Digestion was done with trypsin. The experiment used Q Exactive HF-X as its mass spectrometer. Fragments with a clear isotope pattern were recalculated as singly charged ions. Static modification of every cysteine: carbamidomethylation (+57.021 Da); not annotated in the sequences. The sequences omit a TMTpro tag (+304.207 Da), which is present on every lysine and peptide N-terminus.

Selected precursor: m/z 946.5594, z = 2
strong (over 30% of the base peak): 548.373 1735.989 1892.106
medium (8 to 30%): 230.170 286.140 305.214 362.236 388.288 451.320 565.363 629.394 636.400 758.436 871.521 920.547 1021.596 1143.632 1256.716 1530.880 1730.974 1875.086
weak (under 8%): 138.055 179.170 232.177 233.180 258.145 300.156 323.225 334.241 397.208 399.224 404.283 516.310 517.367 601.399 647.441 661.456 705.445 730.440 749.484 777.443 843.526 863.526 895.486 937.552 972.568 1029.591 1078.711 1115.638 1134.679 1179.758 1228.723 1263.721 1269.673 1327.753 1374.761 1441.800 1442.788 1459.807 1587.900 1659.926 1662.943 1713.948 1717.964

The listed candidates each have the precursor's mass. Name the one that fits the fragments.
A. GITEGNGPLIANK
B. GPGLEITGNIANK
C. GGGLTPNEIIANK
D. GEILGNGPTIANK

B - GPGLEITGNIANK.

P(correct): 0.99
Peak annotations:
mz,ion
451.32,y1+
565.36,y2+
636.40,y3+
749.48,y4+
863.53,y5+
920.55,y6+
1021.60,y7+
1134.68,y8+
1263.72,y9+
1530.88,y12+
362.24,b1+
516.31,b3+
629.39,b4+
758.44,b5+
871.52,b6+
972.57,b7+
1029.59,b8+
1143.63,b9+
1256.72,b10+
1327.75,b11+
1441.80,b12+
334.24,a1+
601.40,a4+
730.44,a5+
843.53,a6+
1115.64,a9+
1228.72,a10+
937.55,p-H2O++
1892.11,p+
300.16,int GLE
397.21,int PGLE
305.21,intact tag